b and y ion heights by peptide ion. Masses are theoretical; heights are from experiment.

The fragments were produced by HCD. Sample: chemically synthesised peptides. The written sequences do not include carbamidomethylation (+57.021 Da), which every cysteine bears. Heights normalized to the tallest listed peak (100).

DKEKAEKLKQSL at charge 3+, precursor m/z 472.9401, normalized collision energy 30
132.102|42.1 "y(1)"
219.134|52.6 "y(2)"
244.129|26.3 "b(2)"
286.656|10.5 "b(5)++"
347.193|10.5 "y(3)"
351.177|10.5 "b(6)++"
358.737|10.5 "y(6)++"
373.172|21.1 "b(3)"
415.224|26.3 "b(7)++"
458.777|10.5 "y(8)++"
471.766|5.3 "b(8)++"
475.287|31.6 "y(4)"
501.267|15.8 "b(4)"
522.824|21.1 "y(9)++"
535.814|21.1 "b(9)++"
587.346|100.0 "y(10)++"
588.372|52.6 "y(5)"
599.843|42.1 "b(10)++"
643.359|47.4 "b(11)++"
701.346|10.5 "b(6)"
716.466|15.8 "y(6)"
829.441|5.3 "b(7)"
942.525|5.3 "b(8)"

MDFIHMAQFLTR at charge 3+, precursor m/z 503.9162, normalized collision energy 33
175.119|17.0 "y(1)"
247.075|22.0 "b(2)"
276.167|13.0 "y(2)"
322.647|2.0 "b(5)++"
388.167|3.0 "b(6)++"
389.251|20.0 "y(3)"
394.143|5.0 "b(3)"
502.261|100.0 "y(8)++"
536.319|39.0 "y(4)"
558.803|15.0 "y(9)++"
632.337|14.0 "y(10)++"
644.286|14.0 "b(5)"
664.378|26.0 "y(5)"
689.850|46.0 "y(11)++"
735.415|81.0 "y(6)"
775.327|4.0 "b(6)"
846.364|4.0 "b(7)"
866.455|80.0 "y(7)"
974.422|3.0 "b(8)"
1003.514|44.0 "y(8)"
1116.598|4.0 "y(9)"

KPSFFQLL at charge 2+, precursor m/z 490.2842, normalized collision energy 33
132.102|45.0 "y(1)"
226.155|8.0 "b(2)"
245.186|25.0 "y(2)"
304.166|4.0 "b(5)++"
460.255|30.0 "b(4)"
607.324|47.0 "b(5)"
735.382|100.0 "b(6)"
848.466|45.0 "b(7)"

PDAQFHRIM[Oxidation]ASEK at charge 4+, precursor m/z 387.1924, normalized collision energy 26
147.113|41.3 "y(1)"
213.087|19.6 "b(2)"
276.155|6.5 "y(2)"
284.124|13.0 "b(3)"
284.809|6.5 "b(7)+++"
329.840|10.9 "y(8)+++"
363.187|13.0 "y(3)"
371.515|28.3 "b(9)+++"
395.194|8.7 "b(10)+++"
412.183|23.9 "b(4)"
421.549|4.3 "y(10)+++"
424.205|10.9 "b(11)+++"
425.726|32.6 "y(7)++"
426.709|15.2 "b(7)++"
434.225|17.4 "y(4)"
445.228|34.8 "y(11)+++"
467.219|10.9 "b(12)+++"
483.570|100.0 "y(12)+++"
494.256|73.9 "y(8)++"
556.769|19.6 "b(9)++"
559.251|8.7 "b(5)"
567.790|76.1 "y(9)++"
592.287|15.2 "b(10)++"
631.819|17.4 "y(10)++"
635.803|13.0 "b(11)++"
667.338|6.5 "y(11)++"